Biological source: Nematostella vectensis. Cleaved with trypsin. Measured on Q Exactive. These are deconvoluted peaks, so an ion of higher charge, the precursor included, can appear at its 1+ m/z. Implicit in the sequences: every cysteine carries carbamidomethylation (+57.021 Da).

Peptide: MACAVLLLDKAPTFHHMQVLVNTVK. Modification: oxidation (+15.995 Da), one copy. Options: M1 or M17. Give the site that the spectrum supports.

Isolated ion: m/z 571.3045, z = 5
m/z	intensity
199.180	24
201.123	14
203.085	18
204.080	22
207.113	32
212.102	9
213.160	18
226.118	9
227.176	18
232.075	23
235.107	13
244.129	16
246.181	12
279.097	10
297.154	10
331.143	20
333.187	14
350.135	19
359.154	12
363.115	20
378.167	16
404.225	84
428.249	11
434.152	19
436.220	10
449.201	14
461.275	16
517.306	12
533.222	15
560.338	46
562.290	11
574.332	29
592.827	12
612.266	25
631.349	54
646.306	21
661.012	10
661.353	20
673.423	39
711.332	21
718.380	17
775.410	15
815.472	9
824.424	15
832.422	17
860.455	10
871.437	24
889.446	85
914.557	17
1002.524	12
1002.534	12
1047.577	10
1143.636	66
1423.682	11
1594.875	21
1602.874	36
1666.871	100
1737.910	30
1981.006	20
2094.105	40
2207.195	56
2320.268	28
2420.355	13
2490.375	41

Agreement with y18 at 2094.105, y19 at 2207.195 and y22 at 2490.375 is found for M17 but not for M1. Modification site M17, peptide MACAVLLLDKAPTFHHM[+15.9949]QVLVNTVK.

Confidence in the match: near certain
Fragment annotation: b2 at 203.085 | y2 at 246.181 | internal CAV at 331.143 | b3 at 363.115 | internal LDKA at 428.249 | b4 at 434.152 | y4 at 461.275 | b5 at 533.222 | y5 at 560.338 | y10^2 at 592.827 | b6 at 646.306 | y17^3 at 661.012 | y11^2 at 661.353 | y6 at 673.423 | y15-H2O^2 at 860.455 | y9 at 1047.577 | y14-CH4SO at 1602.874 | y14 at 1666.871 | y15 at 1737.910 | y17 at 1981.006 | y18 at 2094.105 | y19 at 2207.195 | y20 at 2320.268 | y22 at 2490.375